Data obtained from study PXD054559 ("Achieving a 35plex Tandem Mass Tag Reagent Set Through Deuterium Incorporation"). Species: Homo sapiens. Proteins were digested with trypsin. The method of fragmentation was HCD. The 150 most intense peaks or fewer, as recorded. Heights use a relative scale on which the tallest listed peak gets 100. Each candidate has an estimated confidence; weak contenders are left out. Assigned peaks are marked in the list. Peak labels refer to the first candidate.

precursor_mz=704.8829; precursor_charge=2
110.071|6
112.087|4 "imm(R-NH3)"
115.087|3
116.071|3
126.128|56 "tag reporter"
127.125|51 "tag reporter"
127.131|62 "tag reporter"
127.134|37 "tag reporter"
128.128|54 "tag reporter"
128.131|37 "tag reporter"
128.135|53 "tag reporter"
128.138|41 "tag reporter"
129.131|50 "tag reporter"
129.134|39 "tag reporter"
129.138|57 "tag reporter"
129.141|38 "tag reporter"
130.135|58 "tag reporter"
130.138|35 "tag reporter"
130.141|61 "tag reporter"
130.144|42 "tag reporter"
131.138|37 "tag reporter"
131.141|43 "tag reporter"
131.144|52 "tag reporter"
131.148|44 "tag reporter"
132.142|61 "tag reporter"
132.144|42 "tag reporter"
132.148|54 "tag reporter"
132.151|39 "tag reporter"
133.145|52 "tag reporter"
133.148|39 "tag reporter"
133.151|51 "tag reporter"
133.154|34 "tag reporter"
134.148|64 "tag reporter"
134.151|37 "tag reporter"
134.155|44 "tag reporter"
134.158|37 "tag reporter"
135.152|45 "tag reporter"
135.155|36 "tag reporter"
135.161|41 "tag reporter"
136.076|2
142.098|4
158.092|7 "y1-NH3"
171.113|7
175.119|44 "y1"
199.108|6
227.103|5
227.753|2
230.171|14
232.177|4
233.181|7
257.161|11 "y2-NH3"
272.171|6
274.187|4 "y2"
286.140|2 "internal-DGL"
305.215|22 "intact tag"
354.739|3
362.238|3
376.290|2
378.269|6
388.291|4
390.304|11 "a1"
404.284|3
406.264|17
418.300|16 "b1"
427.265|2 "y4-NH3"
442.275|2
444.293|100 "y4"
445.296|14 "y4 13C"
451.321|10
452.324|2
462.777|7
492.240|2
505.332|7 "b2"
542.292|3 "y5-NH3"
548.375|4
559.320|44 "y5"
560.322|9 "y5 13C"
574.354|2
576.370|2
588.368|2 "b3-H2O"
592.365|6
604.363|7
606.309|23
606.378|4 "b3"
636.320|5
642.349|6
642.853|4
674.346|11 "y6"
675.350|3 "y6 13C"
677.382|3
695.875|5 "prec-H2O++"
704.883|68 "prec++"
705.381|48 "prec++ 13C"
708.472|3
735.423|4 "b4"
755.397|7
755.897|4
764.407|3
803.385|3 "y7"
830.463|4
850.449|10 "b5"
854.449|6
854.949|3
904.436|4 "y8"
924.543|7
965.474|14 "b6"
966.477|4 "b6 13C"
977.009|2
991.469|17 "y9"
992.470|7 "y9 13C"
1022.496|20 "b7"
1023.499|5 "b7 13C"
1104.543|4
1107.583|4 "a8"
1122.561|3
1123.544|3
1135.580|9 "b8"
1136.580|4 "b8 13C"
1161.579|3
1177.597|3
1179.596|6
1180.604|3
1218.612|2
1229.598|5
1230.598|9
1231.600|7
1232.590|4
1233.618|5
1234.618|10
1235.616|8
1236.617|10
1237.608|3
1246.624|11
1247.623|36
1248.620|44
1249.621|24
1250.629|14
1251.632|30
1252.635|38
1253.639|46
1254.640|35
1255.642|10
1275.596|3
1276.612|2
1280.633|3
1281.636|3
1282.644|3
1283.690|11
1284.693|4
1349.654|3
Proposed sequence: (+304.21)-ISTEDDGLVR, very strong, 99%
Chemical formula: C53[13C]7H102N14[15N]2O22; Mass error: -1.3 ppm; Explained intensity: 77%; Bonds covered: 9 of 9; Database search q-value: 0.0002; Protein: Putative E3 ubiquitin-protein ligase UBR7 (UBR7, Q8N806); Taxon: Homo sapiens; Measured neutral mass: 1407.751 Da